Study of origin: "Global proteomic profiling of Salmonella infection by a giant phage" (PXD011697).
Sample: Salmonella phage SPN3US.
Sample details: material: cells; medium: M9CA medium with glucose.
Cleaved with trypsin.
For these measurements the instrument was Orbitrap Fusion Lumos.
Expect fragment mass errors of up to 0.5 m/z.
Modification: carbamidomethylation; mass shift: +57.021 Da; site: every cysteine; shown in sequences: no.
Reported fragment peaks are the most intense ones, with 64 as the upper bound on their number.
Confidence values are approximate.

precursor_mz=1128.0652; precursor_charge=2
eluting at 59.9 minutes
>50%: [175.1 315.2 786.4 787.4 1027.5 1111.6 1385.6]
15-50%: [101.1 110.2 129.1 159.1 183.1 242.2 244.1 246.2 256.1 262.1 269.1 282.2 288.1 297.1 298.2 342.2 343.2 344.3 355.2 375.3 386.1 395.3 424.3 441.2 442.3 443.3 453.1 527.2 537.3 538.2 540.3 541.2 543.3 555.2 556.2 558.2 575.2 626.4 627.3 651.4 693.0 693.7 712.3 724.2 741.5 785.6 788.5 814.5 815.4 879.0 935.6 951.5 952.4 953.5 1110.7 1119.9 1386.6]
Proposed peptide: DAQADGLSLPAQHHYLYISR
Assignment confidence: 99%
Modified residues: none
Chemical formula: C100H151N29O31
Error: +1.2 ppm
Explained intensity: 27%
Backbone bonds with an ion: 11 of 19
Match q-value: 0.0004
Residues whose order the peaks leave open: D1-Q3, D5-G6, L7-L9, P10-H13
Ions assigned:
175.1 y1
262.1 y2
375.3 y3
538.2 y4
651.4 y5
814.5 y6
951.5 y7
693.0 y11(2+)
935.6 y16(2+)
315.2 b3
386.1 b4
558.2 b6
244.1 y2-H2O
297.1 b3-H2O
540.3 b6-H2O
541.2 b6-NH3
159.1 a2
110.2 imm. H